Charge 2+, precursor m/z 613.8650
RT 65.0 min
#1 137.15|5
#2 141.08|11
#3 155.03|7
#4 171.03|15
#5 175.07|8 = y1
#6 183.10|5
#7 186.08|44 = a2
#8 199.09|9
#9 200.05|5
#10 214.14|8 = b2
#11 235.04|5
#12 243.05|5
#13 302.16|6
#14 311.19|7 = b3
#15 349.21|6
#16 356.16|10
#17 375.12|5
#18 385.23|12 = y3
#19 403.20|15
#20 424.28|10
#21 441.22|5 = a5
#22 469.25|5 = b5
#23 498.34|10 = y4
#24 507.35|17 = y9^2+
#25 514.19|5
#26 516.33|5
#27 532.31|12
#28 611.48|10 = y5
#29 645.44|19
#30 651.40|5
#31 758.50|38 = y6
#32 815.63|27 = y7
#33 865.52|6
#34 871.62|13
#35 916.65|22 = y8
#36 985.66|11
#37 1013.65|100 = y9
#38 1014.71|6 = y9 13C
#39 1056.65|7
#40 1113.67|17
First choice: [+57.0215]-GVPTGFILPIR (prob. 70%)
Precursor neutral mass: 1225.715 Da

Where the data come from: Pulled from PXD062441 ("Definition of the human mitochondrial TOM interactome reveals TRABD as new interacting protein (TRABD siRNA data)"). The sample was taken from Homo sapiens. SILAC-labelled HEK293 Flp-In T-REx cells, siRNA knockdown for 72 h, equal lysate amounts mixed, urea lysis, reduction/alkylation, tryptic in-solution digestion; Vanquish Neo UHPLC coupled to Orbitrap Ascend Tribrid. Experimental condition: strain: HEK293 Flp-In T-REx; material: whole cell lysate; medium: SILAC DMEM high glucose with 10% dialyzed FBS; time: 72 h after siRNA transfection; silac mix: TRABD siRNA versus non-targeting siRNA. The proteins had been digested by trypsin. MS2 spectra: HCD, acquired on Orbitrap Ascend. Fragment m/z values are accurate only to about 0.5.